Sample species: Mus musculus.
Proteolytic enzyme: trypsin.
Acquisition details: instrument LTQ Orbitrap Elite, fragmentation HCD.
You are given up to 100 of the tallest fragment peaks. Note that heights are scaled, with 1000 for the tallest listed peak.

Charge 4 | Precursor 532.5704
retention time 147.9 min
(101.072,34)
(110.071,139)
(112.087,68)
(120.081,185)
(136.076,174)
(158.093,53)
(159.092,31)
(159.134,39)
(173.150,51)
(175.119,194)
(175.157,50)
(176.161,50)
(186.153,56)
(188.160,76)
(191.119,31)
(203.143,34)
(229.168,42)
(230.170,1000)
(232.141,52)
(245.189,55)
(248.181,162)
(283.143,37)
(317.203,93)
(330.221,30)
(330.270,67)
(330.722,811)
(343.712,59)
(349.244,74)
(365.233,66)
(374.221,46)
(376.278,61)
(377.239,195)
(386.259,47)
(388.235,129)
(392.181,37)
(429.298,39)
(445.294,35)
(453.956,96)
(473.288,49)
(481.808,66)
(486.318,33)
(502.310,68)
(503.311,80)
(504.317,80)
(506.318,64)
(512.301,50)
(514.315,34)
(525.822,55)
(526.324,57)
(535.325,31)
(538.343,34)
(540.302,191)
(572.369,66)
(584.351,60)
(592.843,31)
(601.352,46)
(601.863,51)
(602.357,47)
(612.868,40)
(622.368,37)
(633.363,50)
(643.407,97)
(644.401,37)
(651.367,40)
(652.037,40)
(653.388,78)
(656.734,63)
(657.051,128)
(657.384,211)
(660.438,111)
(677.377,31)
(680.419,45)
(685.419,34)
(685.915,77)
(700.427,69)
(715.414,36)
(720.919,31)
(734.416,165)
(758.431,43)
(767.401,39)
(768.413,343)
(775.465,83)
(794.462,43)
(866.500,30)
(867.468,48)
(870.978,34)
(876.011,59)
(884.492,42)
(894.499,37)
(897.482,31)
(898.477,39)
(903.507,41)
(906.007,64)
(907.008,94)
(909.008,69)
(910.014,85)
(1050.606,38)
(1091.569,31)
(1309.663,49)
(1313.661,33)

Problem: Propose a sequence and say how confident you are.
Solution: (tmt)-FYLDVK(tmt)QN(deam)AK(tmt)GR [confident]

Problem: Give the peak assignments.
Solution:
  101.072 immonium Q
  112.087 immonium R-NH3
  120.081 immonium F
  136.076 immonium Y
  158.093 y1-NH3
  175.119 y1
  230.170 intact tag
  232.141 y2
  330.722 y4 2+
  349.244 a1
  377.239 b1
  388.235 y5 2+
  392.181 int YLD
  453.956 y8 3+
  512.301 a2
  540.302 b2
  572.369 y3-NH3
  584.351 y11 3+
  601.352 int K(tmt)QN(deam)
  612.868 b6 2+
  643.407 y4-NH3
  653.388 b3
  660.438 y4
  734.416 b8 2+
  758.431 y5-NH3
  768.413 b4
  775.465 y5
  876.011 y11 2+

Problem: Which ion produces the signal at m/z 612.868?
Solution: Peak m/z 612.868 -> b6 2+: the first 6 residues (FYLDVK), charge 2+.

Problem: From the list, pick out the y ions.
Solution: y1, y2, y4, y5, y8 and y11.